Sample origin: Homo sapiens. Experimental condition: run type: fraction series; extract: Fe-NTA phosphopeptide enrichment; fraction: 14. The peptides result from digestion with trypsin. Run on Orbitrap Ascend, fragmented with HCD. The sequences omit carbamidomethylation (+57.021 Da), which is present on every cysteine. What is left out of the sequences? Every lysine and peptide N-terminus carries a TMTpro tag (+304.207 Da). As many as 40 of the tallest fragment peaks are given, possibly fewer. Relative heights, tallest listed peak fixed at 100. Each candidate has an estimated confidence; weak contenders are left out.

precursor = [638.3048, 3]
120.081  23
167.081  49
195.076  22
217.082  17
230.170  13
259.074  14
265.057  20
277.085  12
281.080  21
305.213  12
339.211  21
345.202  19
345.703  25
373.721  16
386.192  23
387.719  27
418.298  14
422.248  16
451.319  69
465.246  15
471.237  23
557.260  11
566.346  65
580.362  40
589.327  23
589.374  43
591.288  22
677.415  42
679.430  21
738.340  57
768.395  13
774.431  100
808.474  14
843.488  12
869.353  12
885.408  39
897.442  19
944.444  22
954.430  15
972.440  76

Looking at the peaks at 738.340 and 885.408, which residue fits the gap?
Gap of 147.068 observed, consistent with residue mass 147.068 for phenylalanine (F).

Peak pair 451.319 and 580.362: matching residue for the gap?
The two peaks differ by 129.043; this matches glutamate (E), residue mass 129.043.

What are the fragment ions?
{"y1": 451.319, "y2": 580.362, "y3": 677.415, "y3++": 339.211, "y5++": 471.237, "b1": 465.246, "b4": 738.340, "b5": 885.408, "b6": 972.440, "y4-H3PO4++": 373.721, "y5-H3PO4": 843.488, "y5-H3PO4++": 422.248, "b6-H2O": 954.430, "a6": 944.444, "internal-PS[Phospho]": 265.057, "immonium F": 120.081, "tag ion": 305.213}

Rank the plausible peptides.
CTGDFSPS[Phospho]PEK [99%]

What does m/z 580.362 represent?
The peak at m/z 580.362 belongs to y2, i.e. the last 2 residues (EK), charge 1+.

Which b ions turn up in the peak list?
b1, b4, b5 and b6.